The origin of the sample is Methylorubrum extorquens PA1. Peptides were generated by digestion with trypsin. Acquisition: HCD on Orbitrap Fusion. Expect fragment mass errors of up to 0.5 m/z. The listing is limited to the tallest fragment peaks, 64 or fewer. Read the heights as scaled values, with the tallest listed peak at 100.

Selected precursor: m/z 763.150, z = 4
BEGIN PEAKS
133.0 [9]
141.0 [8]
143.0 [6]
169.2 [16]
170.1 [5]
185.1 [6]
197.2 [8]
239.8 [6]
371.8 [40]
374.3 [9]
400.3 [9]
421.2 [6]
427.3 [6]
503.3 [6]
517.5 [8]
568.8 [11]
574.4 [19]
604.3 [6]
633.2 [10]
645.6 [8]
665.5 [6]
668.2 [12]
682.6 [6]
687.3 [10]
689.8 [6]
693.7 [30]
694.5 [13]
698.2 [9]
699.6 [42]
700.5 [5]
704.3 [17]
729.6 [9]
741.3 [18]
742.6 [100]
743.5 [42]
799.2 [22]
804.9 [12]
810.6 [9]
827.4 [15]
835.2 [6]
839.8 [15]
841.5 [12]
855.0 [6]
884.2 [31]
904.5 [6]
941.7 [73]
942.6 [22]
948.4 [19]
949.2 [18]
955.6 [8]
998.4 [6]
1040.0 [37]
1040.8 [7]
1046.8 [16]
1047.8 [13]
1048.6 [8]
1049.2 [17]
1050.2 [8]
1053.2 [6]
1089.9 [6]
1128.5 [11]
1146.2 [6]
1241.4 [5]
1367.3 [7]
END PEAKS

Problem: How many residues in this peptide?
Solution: 28 residues in total.

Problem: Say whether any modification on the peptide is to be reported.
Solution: No modification to report.

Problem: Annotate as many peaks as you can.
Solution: 374.3 is y3 +AQR, 503.3 is y4 +E, 574.4 is y5 +A, 645.6 is y6 +A, 742.6 is y7 +P, 371.8 is y7²⁺, 841.5 is y8 +V, 400.3 is b3 +VYH, 668.2 is b12²⁺, 741.3 is b13²⁺ +F, 799.2 is b14²⁺ +D, 827.4 is b15²⁺ +G, 884.2 is b16²⁺ +L, 941.7 is b17²⁺ +D, 998.4 is b18²⁺ +L, 699.6 is b19³⁺ +T, 743.5 is y7 13C

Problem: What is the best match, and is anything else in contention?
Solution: VYHLGPERDAPVFDGLDLTLVPAAEAQR (prob. 99%)

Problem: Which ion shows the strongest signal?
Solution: The m/z 742.6 peak is y7, meaning the last 7 residues (PAAEAQR), charge 1+.

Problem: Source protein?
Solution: TIGR01459 family HAD-type hydrolase (KEC54_08670, A0AAX3WJP2), residues 107 to 134; it is shared, with other genes numbering 2.